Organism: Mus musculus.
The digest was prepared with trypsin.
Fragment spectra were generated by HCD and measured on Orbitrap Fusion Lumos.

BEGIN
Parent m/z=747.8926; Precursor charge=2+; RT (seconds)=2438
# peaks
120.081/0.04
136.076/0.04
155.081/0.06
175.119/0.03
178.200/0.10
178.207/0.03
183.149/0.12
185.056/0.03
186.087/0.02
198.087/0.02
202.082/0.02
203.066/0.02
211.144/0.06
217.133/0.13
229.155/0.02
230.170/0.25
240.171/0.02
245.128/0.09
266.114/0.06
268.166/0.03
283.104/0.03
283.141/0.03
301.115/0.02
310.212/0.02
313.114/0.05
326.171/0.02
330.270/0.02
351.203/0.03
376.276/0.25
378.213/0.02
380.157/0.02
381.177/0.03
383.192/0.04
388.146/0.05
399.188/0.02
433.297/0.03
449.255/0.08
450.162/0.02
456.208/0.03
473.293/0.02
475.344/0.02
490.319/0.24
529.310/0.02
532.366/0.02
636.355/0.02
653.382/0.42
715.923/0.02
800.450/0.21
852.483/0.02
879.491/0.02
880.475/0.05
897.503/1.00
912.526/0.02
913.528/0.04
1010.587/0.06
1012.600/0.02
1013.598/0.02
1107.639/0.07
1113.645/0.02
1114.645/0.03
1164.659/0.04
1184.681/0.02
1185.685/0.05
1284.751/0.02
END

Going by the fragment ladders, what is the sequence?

Precursor m/z 747.8926, charge 2+, neutral mass 1493.771 Da.

y-ion ladder, read starting at the C-terminus, from H2O plus a proton (19.018):
y1 376.276: +357.258 = K(+229.16)
y2 490.319: +114.043 = N
y3 653.382: +163.063 = Y
y4 800.450: +147.068 = F
y5 897.503: +97.053 = P
y6 1010.587: +113.084 = L/I
y7 1107.639: +97.052 = P
y8 1164.659: +57.020 = G
Last y ion to MH+: 330.12 = a stretch that the mass alone does not identify

b series read N-terminus first; origin at a proton (1.007):
b2 203.066: +202.059 = a gap that may be A + M, or D + S (this step gives no order)
b4 388.146: +185.080 = a gap that may be A + N, or G + Q (this step gives no order)

From b 203.066, y 1164.659 and the neutral mass: 128.06 = Q

The steps fix [202.059]QGPLPFYNK[TMT6plex], where a mass stands for residues that they leave open. Read L as L or I.

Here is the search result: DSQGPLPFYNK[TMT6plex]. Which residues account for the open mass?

DS accounts for the 202.059 gap (calc. 202.059).
Whole peptide: calculated 1493.772 Da, measured 1493.771.

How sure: 99%
Marked peaks: 376.28 (y1), 490.32 (y2), 653.38 (y3), 800.45 (y4), 897.50 (y5), 449.26 (y5++), 1010.59 (y6), 1107.64 (y7), 1164.66 (y8), 203.07 (b2), 388.15 (b4), 473.29 (y2-NH3), 636.36 (y3-NH3), 880.48 (y5-NH3), 185.06 (b2-H2O), 313.11 (b3-H2O), 155.08 (GP internal), 183.15 (PL-CO internal), 186.09 (QG internal), 211.14 (PL internal), 217.13 (PF-CO internal), 245.13 (PF internal), 268.17 (GPL internal), 283.14 (QGP internal), 120.08 (immonium F), 136.08 (immonium Y), 230.17 (whole tag)